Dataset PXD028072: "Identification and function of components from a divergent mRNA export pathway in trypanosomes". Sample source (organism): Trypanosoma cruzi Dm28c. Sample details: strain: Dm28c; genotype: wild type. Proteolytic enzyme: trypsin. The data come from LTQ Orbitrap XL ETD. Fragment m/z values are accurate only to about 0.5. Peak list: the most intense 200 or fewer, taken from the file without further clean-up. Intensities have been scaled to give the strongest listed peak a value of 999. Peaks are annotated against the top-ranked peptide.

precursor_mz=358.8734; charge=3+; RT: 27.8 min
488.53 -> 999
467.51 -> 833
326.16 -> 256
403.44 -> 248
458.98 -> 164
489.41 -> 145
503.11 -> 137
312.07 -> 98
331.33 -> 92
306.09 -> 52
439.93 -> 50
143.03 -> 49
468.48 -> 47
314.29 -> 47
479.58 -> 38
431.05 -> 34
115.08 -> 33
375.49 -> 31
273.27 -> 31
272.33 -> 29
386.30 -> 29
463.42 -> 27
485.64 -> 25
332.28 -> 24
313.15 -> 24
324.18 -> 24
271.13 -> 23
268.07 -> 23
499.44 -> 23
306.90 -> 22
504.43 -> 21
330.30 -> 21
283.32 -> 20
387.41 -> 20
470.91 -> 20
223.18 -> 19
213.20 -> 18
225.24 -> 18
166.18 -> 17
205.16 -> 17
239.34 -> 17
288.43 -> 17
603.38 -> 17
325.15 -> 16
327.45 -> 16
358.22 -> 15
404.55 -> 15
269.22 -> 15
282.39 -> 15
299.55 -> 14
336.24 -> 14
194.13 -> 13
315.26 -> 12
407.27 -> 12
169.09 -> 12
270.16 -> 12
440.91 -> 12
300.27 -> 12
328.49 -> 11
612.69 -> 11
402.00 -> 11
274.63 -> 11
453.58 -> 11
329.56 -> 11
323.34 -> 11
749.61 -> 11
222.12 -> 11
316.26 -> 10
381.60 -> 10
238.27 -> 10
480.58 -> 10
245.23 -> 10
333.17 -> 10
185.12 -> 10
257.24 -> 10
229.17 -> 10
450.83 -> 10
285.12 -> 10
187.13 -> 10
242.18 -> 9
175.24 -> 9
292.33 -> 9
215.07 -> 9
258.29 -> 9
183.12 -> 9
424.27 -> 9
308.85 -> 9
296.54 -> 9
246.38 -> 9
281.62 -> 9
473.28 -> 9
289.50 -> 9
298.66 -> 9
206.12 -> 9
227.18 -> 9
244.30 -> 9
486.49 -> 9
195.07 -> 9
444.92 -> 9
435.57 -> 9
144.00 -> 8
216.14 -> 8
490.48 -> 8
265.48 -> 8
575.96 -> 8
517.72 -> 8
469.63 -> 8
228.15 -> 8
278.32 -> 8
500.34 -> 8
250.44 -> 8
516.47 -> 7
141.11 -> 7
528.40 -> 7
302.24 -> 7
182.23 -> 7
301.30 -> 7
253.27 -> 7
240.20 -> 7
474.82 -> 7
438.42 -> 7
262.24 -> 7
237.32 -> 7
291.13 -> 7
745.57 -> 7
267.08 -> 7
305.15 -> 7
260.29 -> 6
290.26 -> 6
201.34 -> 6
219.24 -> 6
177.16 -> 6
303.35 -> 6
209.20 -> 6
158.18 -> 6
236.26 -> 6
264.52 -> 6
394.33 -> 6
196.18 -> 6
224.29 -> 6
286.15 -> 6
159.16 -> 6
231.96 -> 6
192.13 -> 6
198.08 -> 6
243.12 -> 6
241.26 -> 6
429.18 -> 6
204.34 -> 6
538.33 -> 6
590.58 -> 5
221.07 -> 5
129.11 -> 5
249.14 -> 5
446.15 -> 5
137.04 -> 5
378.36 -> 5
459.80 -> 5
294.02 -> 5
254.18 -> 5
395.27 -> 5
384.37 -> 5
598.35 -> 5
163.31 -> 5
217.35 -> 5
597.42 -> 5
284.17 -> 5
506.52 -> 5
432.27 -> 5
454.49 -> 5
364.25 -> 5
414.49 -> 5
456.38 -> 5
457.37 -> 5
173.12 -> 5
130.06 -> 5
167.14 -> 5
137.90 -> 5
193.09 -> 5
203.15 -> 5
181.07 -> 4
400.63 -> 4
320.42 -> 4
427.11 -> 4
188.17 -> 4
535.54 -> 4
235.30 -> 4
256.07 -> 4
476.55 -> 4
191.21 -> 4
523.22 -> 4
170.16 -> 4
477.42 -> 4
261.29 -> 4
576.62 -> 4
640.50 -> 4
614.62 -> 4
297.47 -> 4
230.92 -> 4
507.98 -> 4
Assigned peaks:
  272.33 y2
  386.30 y3
  499.44 y4
  375.49 y6²⁺
  439.93 y7²⁺
  488.53 y8²⁺
  463.42 b4
  326.16 b3 or y8³⁺
  500.34 y4+i
Peptide matches:
- VPEHLLNPR: 95%
Mods: none | Elemental formula: C48H79N15O13 | Monoisotopic mass: 1073.5982 Da | Error: +0.2 ppm | Bonds covered: 7 of 8 | Taxon: Trypanosoma cruzi | Precursor neutral mass: 1073.598 Da | Residues the ladder does not order: P8-R9